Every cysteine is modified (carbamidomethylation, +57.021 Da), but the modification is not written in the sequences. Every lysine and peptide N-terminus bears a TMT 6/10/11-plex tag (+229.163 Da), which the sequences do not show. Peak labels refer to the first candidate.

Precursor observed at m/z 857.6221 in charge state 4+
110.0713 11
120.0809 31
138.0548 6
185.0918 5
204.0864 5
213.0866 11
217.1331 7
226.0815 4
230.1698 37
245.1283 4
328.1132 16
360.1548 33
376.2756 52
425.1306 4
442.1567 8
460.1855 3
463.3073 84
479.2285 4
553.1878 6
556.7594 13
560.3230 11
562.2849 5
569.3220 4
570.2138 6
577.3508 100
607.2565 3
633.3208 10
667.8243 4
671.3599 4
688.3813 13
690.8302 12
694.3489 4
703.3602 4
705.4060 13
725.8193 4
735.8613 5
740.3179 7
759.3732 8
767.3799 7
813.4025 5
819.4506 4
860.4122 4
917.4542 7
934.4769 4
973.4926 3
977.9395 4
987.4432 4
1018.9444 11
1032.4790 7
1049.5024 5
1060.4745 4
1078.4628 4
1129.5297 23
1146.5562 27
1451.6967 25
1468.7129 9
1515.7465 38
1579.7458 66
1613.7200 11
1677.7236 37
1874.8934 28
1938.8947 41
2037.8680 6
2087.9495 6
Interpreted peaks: 376.2756 -> y1 +K | 463.3073 -> y2 +S | 577.3508 -> y3 +N | 705.4060 -> y4 +Q | 819.4506 -> y5 +N | 934.4769 -> y6 +D | 1049.5024 -> y7 +D | 1146.5562 -> y8 +P | 1078.4628 -> y16++ | 562.2849 -> b3 +M(ox)GQ | 633.3208 -> b4 +A | 560.3230 -> y3-NH3 | 688.3813 -> y4-NH3 | 917.4542 -> y6-NH3 | 1032.4790 -> y7-NH3 | 1129.5297 -> y8-NH3 | 569.3220 -> b4-CH4SO | 860.4122 -> b7-H3PO4 | 973.4926 -> b8-H3PO4 | 1677.7236 -> b14-H3PO4 | 1018.9444 -> b17-H3PO4++ | 185.0918 -> int(PD-CO) | 213.0866 -> int(PD) | 217.1331 -> int(PF-CO) | 245.1283 -> int(PF) | 328.1132 -> int(PDD) | 360.1548 -> int(PFD) | 442.1567 -> int(PDDN) | 570.2138 -> int(PDDNQ) | 110.0713 -> Imm-H | 120.0809 -> Imm-F | 230.1698 -> cleaved tag
Assignment: M(ox)GQAGS(ph)TISNS(ph)HAQPFDFPDDNQNSK (50%); M(ox)GQAGS(ph)TIS(ph)NSHAQPFDFPDDNQNSK (25%); M(ox)GQAGST(ph)ISNS(ph)HAQPFDFPDDNQNSK (10%); M(ox)GQAGSTIS(ph)NS(ph)HAQPFDFPDDNQNSK (5%)
Too few site-determining ions to place the modification firmly.
Protein match: Gap junction alpha-1 protein (GJA1, P17302)
Species: Homo sapiens
Precursor neutral mass: 3426.459 Da

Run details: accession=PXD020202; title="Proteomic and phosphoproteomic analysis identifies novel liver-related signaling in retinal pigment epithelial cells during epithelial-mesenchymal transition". Source organism: Homo sapiens. Experimental condition: strain: hiPSC-derived retinal pigment epithelium (from IMR-90 fibroblast iPSCs); material: cells. The peptides come from proteins digested with trypsin. For these measurements the instrument was Q Exactive. The peak lists were processed by MaxQuant, which moves fragments of known charge to their 1+ m/z.